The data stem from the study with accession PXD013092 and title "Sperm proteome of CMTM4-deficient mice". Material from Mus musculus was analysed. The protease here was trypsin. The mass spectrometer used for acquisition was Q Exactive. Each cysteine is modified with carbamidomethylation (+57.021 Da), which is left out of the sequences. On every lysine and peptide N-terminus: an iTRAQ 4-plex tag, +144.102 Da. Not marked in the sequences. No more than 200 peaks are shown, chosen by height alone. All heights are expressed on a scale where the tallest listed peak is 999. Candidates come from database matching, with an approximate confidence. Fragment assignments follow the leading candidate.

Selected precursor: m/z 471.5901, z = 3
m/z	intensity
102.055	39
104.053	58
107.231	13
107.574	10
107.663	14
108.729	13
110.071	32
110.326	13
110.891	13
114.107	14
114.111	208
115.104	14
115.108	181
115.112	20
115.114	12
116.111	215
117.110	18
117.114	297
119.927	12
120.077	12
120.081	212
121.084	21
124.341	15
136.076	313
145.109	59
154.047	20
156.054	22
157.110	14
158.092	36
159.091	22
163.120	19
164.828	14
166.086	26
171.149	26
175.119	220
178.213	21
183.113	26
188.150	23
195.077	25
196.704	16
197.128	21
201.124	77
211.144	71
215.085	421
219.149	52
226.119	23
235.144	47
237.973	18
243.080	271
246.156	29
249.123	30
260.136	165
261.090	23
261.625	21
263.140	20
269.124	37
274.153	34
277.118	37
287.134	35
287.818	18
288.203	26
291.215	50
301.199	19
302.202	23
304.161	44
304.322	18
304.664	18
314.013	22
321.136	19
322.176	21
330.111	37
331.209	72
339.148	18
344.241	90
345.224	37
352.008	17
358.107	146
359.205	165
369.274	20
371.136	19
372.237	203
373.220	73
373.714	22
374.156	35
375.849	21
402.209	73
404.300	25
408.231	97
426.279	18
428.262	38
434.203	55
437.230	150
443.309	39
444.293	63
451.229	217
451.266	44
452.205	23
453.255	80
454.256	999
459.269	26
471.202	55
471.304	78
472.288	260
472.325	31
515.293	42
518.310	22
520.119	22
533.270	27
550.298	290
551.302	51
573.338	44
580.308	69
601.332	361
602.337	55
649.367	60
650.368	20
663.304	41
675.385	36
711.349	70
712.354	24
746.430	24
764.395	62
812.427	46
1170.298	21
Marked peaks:
- y_1 +R, 175.119
- y_2 +E, 304.161
- y_3 +F, 451.229
- y_3++, 226.119
- y_4 +V, 550.298
- y_5 +V, 649.367
- y_6 +Y, 812.427
- b_1 +D, 260.136
- b_2 +V, 359.205
- b_4 +LE, 601.332
- b_5 +Y, 764.395
- y_1-H2O, 157.110
- y_1-NH3, 158.092
- y_2-NH3, 287.134
- y_3-NH3, 434.203
- y_4-NH3, 533.270
- a_2, 331.209
- a_3, 444.293
- a_4, 573.338
- E immonium, 102.055
- F immonium, 120.081
- Y immonium, 136.076
- intact tag, 145.109
- tag reporter, 114.107
- tag reporter, 114.111
- tag reporter, 115.104
- tag reporter, 115.108
- tag reporter, 115.112
- tag reporter, 115.114
- tag reporter, 116.111
- tag reporter, 117.110
- tag reporter, 117.114
- F immonium isotope, 121.084
- y_4 isotope, 551.302
- b_4 isotope, 602.337
- y_5 isotope, 650.368
Peptide call: DVLEYVVFER (confidence 99%)
Mods: only the fixed ones | Mass error: +1.1 ppm | Matched intensity: 43% | Bonds covered: 8 of 9 | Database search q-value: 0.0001 | Species: Mus musculus | Observed mass: 1411.748 Da